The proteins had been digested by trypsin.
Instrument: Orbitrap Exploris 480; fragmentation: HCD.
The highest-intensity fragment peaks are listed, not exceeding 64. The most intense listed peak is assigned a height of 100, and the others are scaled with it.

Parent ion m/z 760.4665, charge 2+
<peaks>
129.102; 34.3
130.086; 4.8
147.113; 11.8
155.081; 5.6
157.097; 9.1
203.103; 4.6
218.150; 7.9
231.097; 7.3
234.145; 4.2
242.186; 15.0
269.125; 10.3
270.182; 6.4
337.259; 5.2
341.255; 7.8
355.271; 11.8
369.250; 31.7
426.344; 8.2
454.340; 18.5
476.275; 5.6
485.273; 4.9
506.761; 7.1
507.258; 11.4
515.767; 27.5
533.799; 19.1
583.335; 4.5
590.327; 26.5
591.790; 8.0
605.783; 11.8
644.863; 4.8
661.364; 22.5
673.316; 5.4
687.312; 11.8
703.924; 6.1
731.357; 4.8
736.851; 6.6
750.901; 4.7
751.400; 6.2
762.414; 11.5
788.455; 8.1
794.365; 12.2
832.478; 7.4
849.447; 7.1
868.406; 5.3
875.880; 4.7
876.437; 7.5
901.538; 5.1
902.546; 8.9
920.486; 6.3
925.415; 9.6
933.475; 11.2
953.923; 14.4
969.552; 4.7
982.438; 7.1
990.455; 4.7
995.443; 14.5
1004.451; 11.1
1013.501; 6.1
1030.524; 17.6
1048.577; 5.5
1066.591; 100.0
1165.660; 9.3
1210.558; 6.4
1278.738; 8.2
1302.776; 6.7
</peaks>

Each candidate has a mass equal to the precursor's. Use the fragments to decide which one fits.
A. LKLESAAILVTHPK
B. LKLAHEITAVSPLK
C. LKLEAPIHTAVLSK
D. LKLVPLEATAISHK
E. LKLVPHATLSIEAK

Best fit: E

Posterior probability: 99%
Fragment assignments:
y1+	147.113
y2+	218.150
y8+	832.478
y9++	485.273
y10+	1066.591
y10++	533.799
y11+	1165.660
y11++	583.335
y12+	1278.738
y13++	703.924
b2+	242.186
b3+	355.271
b4+	454.340
b12+	1302.776
y1-H2O+	129.102
y1-NH3+	130.086
y10-H2O+	1048.577
b3-H2O+	337.259
a4+	426.344
int. KLV	341.255
Probable co-eluting peptide: VGADSPENRFHYVDFDGTPGNTAGGNKSK (4+, m/z 760.11): b2+ 157.097, y2+ 234.145, y6+ 590.327, y7+ 661.364, y8+ 762.414, y10+ 933.475, y11+ 1030.524, b11+ 1210.558